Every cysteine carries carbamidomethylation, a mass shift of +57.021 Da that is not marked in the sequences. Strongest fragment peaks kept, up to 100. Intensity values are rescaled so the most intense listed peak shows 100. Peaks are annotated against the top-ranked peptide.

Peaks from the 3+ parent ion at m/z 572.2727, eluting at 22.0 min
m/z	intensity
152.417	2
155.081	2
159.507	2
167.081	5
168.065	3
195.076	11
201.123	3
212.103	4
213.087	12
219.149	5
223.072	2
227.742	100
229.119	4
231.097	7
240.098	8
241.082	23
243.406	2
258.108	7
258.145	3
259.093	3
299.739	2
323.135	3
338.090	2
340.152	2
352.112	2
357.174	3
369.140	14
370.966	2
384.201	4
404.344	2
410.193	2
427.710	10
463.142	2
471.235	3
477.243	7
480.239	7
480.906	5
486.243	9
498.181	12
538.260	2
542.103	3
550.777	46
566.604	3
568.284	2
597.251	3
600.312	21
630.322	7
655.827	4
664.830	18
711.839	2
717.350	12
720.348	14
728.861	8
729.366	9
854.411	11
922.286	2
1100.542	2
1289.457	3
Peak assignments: 155.08 int(GP), 201.12 int(EV-CO), 212.10 int(PN), 229.12 int(EV), 231.10 a2+, 240.10 int(EQ-H2O), 241.08 b2-H2O+, 258.11 int(EQ), 258.15 y2-NH3+, 259.09 b2+, 357.17 int(QEV), 369.14 b3-H2O+, 384.20 int(FVH), 427.71 y8++, 471.24 int(FVHS), 477.24 y9++, 486.24 y13+++, 498.18 b4-H2O+, 550.78 y10++, 566.60 p-NH3+++, 597.25 b5-H2O+, 600.31 y11++, 630.32 y6+, 655.83 y12-H2O++, 664.83 y12++, 717.35 y7+, 720.35 y13-NH3++, 728.86 y13++, 729.37 y13++ 13C, 854.41 y8+, 1100.54 y10+
Peptide: EEQEVFVHSGPNSQK
Probability correct: 0.99
Modified residues: none | Monoisotopic mass: 1713.7958 Da | Intensity explained: 60% | Cleavages seen: 8 of 14 | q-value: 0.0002 | Measured neutral mass: 1713.796 Da | Order taken from the database: G10-K15

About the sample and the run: The digesting enzyme was trypsin. Fragmentation | HCD.